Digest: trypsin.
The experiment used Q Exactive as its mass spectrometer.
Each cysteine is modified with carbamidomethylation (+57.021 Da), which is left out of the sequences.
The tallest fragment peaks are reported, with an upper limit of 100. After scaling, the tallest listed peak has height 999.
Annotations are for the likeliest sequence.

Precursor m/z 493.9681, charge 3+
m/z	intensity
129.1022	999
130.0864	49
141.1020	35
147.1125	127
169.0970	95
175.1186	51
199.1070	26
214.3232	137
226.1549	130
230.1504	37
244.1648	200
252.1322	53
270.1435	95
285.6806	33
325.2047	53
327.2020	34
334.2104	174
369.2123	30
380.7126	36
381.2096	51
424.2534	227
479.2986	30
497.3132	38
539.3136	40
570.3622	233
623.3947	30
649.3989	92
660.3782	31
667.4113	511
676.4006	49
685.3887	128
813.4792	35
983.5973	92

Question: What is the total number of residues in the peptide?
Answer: Peptide length = 14 residues.

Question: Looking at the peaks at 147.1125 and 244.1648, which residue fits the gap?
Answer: The spacing of 97.0523 matches proline (P), whose residue mass is 97.0528.

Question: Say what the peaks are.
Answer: 147.1125 (y1+) | 244.1648 (y2+) | 570.3622 (y5+) | 285.6806 (y5++) | 667.4113 (y6+) | 334.2104 (y6++) | 983.5973 (y9+) | 676.4006 (y13++) | 226.1549 (b2+) | 497.3132 (b5+) | 685.3887 (b7+) | 813.4792 (b8+) | 129.1022 (y1-H2O+) | 130.0864 (y1-NH3+) | 649.3989 (y6-H2O+) | 325.2047 (y6-H2O++) | 381.2096 (b4-NH3+) | 479.2986 (b5-H2O+) | 141.1020 (int(PA-CO)) | 169.0970 (int(PA)) | 199.1070 (int(PT)) | 230.1504 (int(TK)) | 252.1322 (int(PAT-H2O)) | 270.1435 (int(PAT)) | 327.2020 (int(TKP)) | 369.2123 (int(PATV)) | 424.2534 (int(TKPP))

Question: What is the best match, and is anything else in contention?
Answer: KPATVSTKPPTKPK, probability 99%

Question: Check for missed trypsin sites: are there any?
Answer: Missed cleavages: none.